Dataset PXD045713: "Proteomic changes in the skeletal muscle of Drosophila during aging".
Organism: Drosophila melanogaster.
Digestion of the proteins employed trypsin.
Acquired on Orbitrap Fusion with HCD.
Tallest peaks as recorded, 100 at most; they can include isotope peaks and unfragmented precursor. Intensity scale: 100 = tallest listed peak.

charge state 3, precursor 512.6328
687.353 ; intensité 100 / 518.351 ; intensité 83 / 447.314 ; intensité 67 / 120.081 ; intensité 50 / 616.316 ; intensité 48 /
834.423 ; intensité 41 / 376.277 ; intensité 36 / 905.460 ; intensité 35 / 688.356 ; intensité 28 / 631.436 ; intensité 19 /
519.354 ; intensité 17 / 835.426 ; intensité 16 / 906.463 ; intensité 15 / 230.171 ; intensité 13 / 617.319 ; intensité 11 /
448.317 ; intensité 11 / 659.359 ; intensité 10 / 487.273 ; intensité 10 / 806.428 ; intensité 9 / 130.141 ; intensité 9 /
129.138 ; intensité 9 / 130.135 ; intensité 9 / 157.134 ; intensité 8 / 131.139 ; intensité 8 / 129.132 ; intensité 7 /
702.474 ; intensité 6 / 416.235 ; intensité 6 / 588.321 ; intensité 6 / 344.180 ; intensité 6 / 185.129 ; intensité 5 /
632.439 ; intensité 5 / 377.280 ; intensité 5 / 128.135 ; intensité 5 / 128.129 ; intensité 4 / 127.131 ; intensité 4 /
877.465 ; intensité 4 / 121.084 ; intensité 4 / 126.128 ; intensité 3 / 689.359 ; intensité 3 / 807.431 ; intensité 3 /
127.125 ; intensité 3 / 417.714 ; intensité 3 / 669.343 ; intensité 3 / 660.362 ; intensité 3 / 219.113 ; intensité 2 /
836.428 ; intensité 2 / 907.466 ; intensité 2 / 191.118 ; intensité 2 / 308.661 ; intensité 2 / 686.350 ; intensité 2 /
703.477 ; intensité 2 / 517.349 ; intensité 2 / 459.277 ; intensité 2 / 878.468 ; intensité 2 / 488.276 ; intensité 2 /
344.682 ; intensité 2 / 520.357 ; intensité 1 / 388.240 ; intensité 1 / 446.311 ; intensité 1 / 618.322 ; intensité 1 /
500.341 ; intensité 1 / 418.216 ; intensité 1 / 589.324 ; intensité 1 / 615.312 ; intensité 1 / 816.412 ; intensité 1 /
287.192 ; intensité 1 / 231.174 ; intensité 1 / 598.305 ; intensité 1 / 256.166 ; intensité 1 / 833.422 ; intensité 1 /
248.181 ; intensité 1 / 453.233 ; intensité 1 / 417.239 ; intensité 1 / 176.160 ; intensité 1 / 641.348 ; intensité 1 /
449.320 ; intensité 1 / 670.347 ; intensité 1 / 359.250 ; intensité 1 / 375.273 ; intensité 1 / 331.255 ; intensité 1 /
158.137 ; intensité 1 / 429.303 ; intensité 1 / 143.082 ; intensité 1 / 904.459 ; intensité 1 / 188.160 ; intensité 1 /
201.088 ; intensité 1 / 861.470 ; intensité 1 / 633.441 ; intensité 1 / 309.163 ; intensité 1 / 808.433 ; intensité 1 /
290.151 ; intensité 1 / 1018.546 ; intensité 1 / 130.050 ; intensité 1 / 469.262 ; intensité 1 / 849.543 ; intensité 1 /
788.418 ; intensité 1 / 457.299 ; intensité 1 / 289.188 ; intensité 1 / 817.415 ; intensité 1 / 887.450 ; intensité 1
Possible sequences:
#1 [TMT6plex]-GEAEAFAIAAK[TMT6plex] (99%)
Molecular formula: C64[13C]8H116N14[15N]2O20
Monoisotopic mass: 1534.8761 Da
Mass error: +0.3 ppm
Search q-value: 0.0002
Assignments: 120.08 = imm. F; 121.08 = imm. F isotope; 126.13 = tag reporter; 127.13 = tag reporter; 127.13 = tag reporter; 128.13 = tag reporter; 128.14 = tag reporter; 129.13 = tag reporter; 129.14 = tag reporter; 130.14 = tag reporter; 130.14 = tag reporter; 131.14 = tag reporter; 143.08 = internal AA; 157.13 = internal AI-CO; 158.14 = internal AI-CO isotope; 185.13 = internal AI; 191.12 = internal AF-CO; 201.09 = internal EA; 219.11 = internal AF; 230.17 = tag ion; 231.17 = tag ion isotope; 256.17 = internal AIA; 287.19 = b1; 290.15 = internal AFA; 359.25 = y1-NH3; 376.28 = y1; 377.28 = y1 isotope; 388.24 = a2; 416.24 = b2; 417.24 = y10+++; 429.30 = y2-H2O; 447.31 = y2; 448.32 = y2 isotope; 449.32 = y2 2nd isotope; 459.28 = a3; 469.26 = b3-H2O; 487.27 = b3; 488.28 = b3 isotope; 500.34 = y3-H2O; 518.35 = y3; 519.35 = y3 isotope; 520.36 = y3 2nd isotope; 588.32 = a4; 589.32 = a4 isotope; 598.31 = b4-H2O; 616.32 = b4; 617.32 = b4 isotope; 618.32 = b4 2nd isotope; 631.44 = y4; 632.44 = y4 isotope; 633.44 = y4 2nd isotope; 659.36 = a5; 660.36 = a5 isotope; 669.34 = b5-H2O; 670.35 = b5-H2O isotope; 687.35 = b5; 688.36 = b5 isotope; 689.36 = b5 2nd isotope; 702.47 = y5; 703.48 = y5 isotope; 806.43 = a6; 807.43 = a6 isotope; 808.43 = a6 2nd isotope; 816.41 = b6-H2O; 817.42 = b6-H2O isotope; 834.42 = b6; 835.43 = b6 isotope; 836.43 = b6 2nd isotope; 849.54 = y6; 877.47 = a7; 878.47 = a7 isotope; 887.45 = b7-H2O; 905.46 = b7; 906.46 = b7 isotope; 907.47 = b7 2nd isotope; 1018.55 = b8